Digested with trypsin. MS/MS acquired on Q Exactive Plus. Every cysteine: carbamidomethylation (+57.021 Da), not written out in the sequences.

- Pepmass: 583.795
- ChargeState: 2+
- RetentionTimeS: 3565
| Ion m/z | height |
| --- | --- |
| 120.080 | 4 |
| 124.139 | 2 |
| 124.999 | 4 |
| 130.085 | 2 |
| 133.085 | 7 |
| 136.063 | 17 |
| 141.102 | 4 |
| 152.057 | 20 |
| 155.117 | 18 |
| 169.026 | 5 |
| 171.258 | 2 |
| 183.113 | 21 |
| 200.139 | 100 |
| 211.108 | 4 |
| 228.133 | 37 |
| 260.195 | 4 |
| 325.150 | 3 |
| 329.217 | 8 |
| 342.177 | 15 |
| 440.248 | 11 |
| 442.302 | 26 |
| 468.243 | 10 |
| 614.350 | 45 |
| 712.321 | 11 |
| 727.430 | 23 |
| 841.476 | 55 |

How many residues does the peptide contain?
Number of residues: 10.

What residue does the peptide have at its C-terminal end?
K (lysine).

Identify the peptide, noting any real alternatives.
NINIGDIS[Phospho]IK
Confidence in the match: 99%

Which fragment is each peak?
130.09 (y1-NH3); 200.14 (a2); 211.11 (b2-NH3); 228.13 (b2); 260.20 (y2); 325.15 (b3-NH3); 329.22 (y3-H3PO4); 342.18 (b3); 442.30 (y4-H3PO4); 614.35 (y6-H3PO4); 712.32 (y6); 727.43 (y7-H3PO4); 841.48 (y8-H3PO4)

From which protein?
AP-3 complex subunit sigma-1 (AP3S1, Q92572), residues 176 to 185.

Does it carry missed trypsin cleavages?
Zero missed sites.

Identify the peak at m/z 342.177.
At m/z 342.177: b3, corresponding to the first 3 residues (NIN), charge 1+.